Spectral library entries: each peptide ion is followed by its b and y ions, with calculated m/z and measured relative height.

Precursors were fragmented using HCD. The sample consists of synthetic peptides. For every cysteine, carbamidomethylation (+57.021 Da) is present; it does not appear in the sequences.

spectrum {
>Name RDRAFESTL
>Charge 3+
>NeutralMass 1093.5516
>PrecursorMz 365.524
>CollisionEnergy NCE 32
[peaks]
132.102 [673] "y_1+"
214.622 [200] "b_3++"
233.150 [63] "y_2+"
250.140 [168] "b_4++"
272.135 [147] "b_2+"
323.675 [442] "b_5++"
388.196 [999] "b_6++"
431.712 [389] "b_7++"
482.236 [484] "b_8++"
646.342 [42] "b_5+"
775.385 [63] "b_6+"
}

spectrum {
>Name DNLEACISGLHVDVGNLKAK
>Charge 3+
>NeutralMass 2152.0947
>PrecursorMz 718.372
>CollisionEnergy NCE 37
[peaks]
147.113 [80] "y_1+"
218.150 [170] "y_2+"
230.077 [999] "b_2+"
343.161 [150] "b_3+"
346.245 [120] "y_3+"
459.329 [40] "y_4+"
472.204 [30] "b_4+"
540.812 [80] "y_10++"
543.241 [30] "b_5+"
573.372 [20] "y_5+"
597.354 [10] "y_11++"
625.864 [30] "y_12++"
630.393 [100] "y_6+"
669.380 [110] "y_13++"
725.922 [70] "y_14++"
729.462 [130] "y_7+"
805.938 [80] "y_15++"
841.456 [100] "y_16++"
844.489 [170] "y_8+"
905.978 [40] "y_17++"
943.557 [130] "y_9+"
968.483 [10] "b_18++"
1080.616 [160] "y_10+"
1193.700 [20] "y_11+"
1250.722 [50] "y_12+"
1337.754 [120] "y_13+"
1450.838 [20] "y_14+"
}

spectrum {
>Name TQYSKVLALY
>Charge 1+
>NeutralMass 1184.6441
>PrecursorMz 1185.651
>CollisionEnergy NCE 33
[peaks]
230.114 [769] "b_2+"
295.165 [20] "y_2+"
393.177 [440] "b_3+"
480.209 [280] "b_4+"
608.304 [230] "b_5+"
706.450 [70] "y_6+"
707.372 [999] "b_6+"
793.482 [40] "y_7+"
820.456 [509] "b_7+"
891.493 [430] "b_8+"
956.545 [30] "y_8+"
1004.578 [260] "b_9+"
}

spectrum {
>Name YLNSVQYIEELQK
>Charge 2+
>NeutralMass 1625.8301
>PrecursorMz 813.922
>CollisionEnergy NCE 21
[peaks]
147.113 [130] "y_1+"
275.171 [120] "y_2+"
277.155 [380] "b_2+"
388.255 [120] "y_3+"
391.198 [280] "b_3+"
478.230 [200] "b_4+"
517.298 [190] "y_4+"
577.298 [300] "b_5+"
646.341 [360] "y_5+"
675.849 [320] "y_11++"
705.357 [170] "b_6+"
732.391 [90] "y_12++"
759.425 [270] "y_6+"
868.420 [80] "b_7+"
922.488 [460] "y_7+"
981.504 [70] "b_8+"
1050.547 [999] "y_8+"
1110.547 [50] "b_9+"
1149.615 [220] "y_9+"
1236.647 [210] "y_10+"
1239.589 [50] "b_10+"
1350.690 [330] "y_11+"
1352.673 [40] "b_11+"
1463.774 [20] "y_12+"
1480.732 [40] "b_12+"
}